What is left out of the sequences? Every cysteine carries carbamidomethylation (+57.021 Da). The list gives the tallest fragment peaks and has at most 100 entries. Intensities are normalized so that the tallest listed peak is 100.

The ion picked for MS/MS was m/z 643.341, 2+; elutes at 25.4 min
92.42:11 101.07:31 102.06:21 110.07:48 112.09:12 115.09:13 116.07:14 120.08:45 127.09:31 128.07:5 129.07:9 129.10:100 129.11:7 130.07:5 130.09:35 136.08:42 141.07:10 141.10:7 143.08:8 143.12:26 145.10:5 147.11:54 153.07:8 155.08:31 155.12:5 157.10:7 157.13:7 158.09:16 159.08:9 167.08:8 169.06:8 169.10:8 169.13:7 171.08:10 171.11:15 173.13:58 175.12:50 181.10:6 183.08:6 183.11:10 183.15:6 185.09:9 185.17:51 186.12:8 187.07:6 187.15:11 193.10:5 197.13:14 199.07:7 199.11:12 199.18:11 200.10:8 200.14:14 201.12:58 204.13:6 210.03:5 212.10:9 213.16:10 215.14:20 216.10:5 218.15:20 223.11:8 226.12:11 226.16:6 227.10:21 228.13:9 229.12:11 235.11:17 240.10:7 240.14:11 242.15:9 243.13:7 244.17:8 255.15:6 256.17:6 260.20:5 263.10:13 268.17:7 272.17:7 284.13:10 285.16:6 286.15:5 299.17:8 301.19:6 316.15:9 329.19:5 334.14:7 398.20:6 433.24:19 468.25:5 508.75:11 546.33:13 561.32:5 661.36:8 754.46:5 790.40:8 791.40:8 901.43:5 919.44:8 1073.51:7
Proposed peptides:
1. IVGPEEDLSQAK (secure)
Elemental formula: C55H92N14O21; Calculated mass: 1284.6561 Da; Cleavages seen: 9 of 11; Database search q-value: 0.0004; Source protein: procollagen-lysine 5-dioxygenase (PLOD2, A0A286XX77)
Matched peaks: imm Q (101.07); imm E (102.06); y1-H2O (129.10); y1-NH3 (130.09); y1 (147.11); a2 (185.17); y2-H2O (200.14); y2-NH3 (201.12); b2 (213.16); y2 (218.15); int(GPE) (284.13); int(DLS) (316.15); y3-NH3 (329.19); y4 (433.24); y9^2 (508.75); y5 (546.33); y6 (661.36); y7 (790.40); y8-H2O (901.43); y8 (919.44); y10 (1073.51)

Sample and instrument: The study covers Rattus norvegicus and Cavia porcellus. Whole cochlear tissue from healthy guinea pigs and rats was profiled by label-free proteomics to build a cochlear proteome for each species and to compare protein expression between left and right ears. Proteins were separated by SDS-PAGE and gel slices analysed separately; only a subset of gel-slice runs from one animal per species is present here. Sample details: run type: fraction series; material: cochlea (whole tissue); health: healthy; extract: SDS-PAGE in-gel trypsin digest; fraction: gel slice 3. Peptides were generated by digestion with trypsin. Recorded with HCD fragmentation (instrument: Q Exactive).